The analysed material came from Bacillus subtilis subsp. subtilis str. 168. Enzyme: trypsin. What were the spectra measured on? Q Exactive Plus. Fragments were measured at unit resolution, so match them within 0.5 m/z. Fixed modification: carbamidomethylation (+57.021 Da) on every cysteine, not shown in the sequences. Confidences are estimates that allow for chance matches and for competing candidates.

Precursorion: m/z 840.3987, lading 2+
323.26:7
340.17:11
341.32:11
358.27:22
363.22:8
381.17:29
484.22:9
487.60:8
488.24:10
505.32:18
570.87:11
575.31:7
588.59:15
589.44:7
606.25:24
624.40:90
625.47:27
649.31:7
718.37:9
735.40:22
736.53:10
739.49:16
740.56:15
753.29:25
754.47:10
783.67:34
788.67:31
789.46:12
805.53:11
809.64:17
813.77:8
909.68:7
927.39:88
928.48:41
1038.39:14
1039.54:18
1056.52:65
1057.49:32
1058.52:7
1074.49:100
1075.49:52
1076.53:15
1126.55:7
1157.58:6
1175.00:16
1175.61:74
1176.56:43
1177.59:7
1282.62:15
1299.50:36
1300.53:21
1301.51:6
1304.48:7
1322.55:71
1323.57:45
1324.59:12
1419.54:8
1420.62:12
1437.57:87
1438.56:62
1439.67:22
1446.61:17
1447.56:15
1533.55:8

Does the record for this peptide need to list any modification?
No.

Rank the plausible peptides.
NKDFTFTSDSGVFSK
How sure: 99%
Alternative assignments: n/a

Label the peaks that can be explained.
340.17 b3-H2O
358.27 b3
363.22 y3-H2O
381.17 y3
488.24 b4-NH3
505.32 b4
588.59 y11++
606.25 b5
624.40 y6
625.47 y6 M+1
735.40 b6-H2O
736.53 b6-H2O M+1
739.49 y7
753.29 b6
754.47 b6 M+1
783.67 y14++
927.39 y9
928.48 y9 M+1
1038.39 b9-H2O
1056.52 b9
1057.49 b9 M+1
1074.49 y10
1075.49 y10 M+1
1126.55 b10-NH3
1157.58 y11-H2O
1175.61 y11
1176.56 y11 M+1
1299.50 b12
1300.53 b12 M+1
1304.48 y12-H2O
1322.55 y12
1323.57 y12 M+1
1419.54 y13-H2O
1420.62 y13-NH3
1437.57 y13
1438.56 y13 M+1
1446.61 b13
1447.56 b13 M+1
1533.55 b14